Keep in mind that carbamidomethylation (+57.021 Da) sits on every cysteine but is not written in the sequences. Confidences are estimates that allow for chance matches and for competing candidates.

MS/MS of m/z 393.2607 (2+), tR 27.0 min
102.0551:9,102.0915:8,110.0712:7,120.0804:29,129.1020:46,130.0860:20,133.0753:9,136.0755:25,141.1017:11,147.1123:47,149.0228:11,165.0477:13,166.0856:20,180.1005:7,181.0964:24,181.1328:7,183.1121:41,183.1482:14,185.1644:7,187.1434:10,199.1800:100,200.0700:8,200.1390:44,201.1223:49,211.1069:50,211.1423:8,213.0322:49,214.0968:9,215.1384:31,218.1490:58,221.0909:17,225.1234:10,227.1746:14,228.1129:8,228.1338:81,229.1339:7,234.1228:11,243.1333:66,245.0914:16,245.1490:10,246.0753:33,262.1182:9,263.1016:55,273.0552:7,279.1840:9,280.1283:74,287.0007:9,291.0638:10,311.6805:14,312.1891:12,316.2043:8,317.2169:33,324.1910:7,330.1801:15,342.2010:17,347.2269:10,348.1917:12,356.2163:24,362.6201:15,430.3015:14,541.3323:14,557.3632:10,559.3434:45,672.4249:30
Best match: IIELVAK 0.99
Modified residues: none | Chemical formula: C37H68N8O10 | Mass error: +1.3 ppm | Bonds covered: 6 of 6 | Source protein: Myosin 2 (DASC09_027530, A0AAV5QMN5) | Protein positions: 1565-1571 | Neutral mass: 784.507 Da | Order taken from the database: none
Matched peaks: 147.1123 y1, 218.1490 y2, 317.2169 y3, 430.3015 y4, 559.3434 y5, 672.4249 y6, 227.1746 b2, 356.2163 b3, 129.1020 y1-H2O, 130.0860 y1-NH3, 200.1390 y2-H2O, 201.1223 y2-NH3, 541.3323 y5-H2O, 199.1800 a2, 324.1910 internal-ELV-H2O, 342.2010 internal-ELV, 102.0551 imm E

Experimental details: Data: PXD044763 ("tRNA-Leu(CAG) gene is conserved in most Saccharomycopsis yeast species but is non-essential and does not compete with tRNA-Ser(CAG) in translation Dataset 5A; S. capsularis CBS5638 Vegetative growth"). The sample is from Saccharomycopsis capsularis. Sample details: strain: CBS5638; material: cells; time: 3 days (vegetative growth); medium: YPD agar. Protease used: trypsin. These are HCD spectra acquired on Q Exactive.